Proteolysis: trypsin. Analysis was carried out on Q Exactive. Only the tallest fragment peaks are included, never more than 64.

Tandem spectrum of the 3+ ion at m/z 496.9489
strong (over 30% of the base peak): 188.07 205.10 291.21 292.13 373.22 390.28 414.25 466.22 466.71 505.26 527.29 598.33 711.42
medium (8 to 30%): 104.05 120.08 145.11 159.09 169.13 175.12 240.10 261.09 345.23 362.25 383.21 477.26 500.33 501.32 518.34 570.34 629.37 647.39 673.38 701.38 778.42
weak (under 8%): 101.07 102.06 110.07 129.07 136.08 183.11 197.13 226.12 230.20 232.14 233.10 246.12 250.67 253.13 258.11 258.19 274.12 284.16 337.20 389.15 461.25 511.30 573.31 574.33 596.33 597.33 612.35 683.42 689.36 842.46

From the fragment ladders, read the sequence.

The neutral mass is 1487.825 Da for the 3+ precursor at m/z 496.9489.

From the C-terminus, the y series, with water plus one proton (19.018) as its origin:
y1 291.21: +272.19 = K(+144.10)
y2 390.28: +99.07 = V
y3 518.34: +128.06 = Q
y4 647.39: +129.05 = E
y5 778.42: +131.03 = M
Step from the last y ion to MH+: 710.41 = an open gap

The b ions, taken from the N-terminus, build up from a proton (1.007):
b1 258.19: +257.18 = L/I with the terminal +144.10
b2 373.22: +115.03 = D
b4 527.29: +154.07 = a gap consistent with G + P
b5 598.33: +71.04 = A
b6 711.42: +113.09 = L/I
b7 842.46: +131.04 = M

What the steps support is [iTRAQ4plex]-LD[154.07 Da]ALMEQVK[iTRAQ4plex]; they leave the rest open. Each L may be isoleucine.

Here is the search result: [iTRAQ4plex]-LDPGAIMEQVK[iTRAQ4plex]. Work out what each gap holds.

- PG: calculated 154.074, observed 154.07
Calculated mass 1487.826 Da; observed 1487.825 Da.

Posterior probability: 99%
What each peak is: y1 +K[iTRAQ4plex] = 291.21, y2 +V = 390.28, y3 +Q = 518.34, y4 +E = 647.39, y5 +M = 778.42, b1 +[iTRAQ4plex]-L = 258.19, b2 +D = 373.22, b4 +PG = 527.29, b5 +A = 598.33, b6 +I = 711.42, b7 +M = 842.46, y3-H2O = 500.33, y3-NH3 = 501.32, y4-H2O = 629.37, a1 = 230.20, a2 = 345.23, a5 = 570.34, a6 = 683.42, int. GA = 129.07, int. PGA = 226.12, int. ME-CO = 233.10, int. EQ-H2O = 240.10, int. EQ = 258.11, int. ME = 261.09, int. MEQ = 389.15, Q immonium = 101.07, E immonium = 102.06, M immonium = 104.05, cleaved tag = 145.11